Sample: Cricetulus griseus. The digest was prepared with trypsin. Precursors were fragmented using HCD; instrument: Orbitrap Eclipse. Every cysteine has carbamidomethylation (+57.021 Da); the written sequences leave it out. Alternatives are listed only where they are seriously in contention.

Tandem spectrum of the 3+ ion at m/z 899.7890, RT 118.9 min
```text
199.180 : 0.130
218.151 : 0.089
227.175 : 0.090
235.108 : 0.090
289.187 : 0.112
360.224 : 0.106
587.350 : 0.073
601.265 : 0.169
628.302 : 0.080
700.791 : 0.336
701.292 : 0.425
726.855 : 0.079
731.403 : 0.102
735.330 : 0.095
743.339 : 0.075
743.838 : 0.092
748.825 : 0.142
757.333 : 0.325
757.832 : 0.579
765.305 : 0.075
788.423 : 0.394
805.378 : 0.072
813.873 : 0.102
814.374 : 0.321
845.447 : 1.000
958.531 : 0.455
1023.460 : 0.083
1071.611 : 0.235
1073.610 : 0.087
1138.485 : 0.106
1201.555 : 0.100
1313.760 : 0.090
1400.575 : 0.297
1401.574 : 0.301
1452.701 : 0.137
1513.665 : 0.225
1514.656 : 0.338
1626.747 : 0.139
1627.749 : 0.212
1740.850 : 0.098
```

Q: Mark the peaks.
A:
218.151 → y2
289.187 → y3
360.224 → y4
587.350 → y7
731.403 → y9
788.423 → y10
845.447 → y11
958.531 → y12
1071.611 → y13
1023.460 → b9
1138.485 → b10
1400.575 → b12
700.791 → b12²⁺
1513.665 → b13
757.333 → b13²⁺
1626.747 → b14
813.873 → b14²⁺
748.825 → b13-NH3²⁺
199.180 → internal LI-CO
227.175 → internal LI
701.292 → b12²⁺ 13C
757.832 → b13²⁺ 13C
1401.574 → b12 13C
1514.656 → b13 13C
1627.749 → b14 13C

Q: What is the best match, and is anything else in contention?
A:
1. GSEGRPEFYDFDLIIIGGGSGGLAAAK | 99%